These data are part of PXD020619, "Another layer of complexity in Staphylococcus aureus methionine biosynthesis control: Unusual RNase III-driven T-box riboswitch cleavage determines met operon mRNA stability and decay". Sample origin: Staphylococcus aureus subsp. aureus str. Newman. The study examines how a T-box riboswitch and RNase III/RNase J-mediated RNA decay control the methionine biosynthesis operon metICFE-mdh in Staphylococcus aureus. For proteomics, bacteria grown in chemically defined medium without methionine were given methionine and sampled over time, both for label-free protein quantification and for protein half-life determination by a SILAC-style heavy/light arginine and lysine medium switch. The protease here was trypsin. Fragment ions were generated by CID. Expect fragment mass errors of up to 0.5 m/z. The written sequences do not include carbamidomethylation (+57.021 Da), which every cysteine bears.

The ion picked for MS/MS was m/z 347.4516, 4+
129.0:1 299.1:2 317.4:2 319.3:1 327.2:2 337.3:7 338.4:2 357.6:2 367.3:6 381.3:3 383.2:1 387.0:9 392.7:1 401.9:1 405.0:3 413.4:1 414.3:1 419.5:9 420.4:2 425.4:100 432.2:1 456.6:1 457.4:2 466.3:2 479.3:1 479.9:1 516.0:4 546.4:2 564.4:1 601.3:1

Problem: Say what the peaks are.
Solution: 337.3: y6++, 516.0: y9++ +VEE, 387.0: y10+++ +K, 425.4: y11+++ +D, 357.6: b3 +LDK, 419.5: y11-H2O+++

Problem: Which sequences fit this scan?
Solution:
  LDKVEELKDAVK | 0.99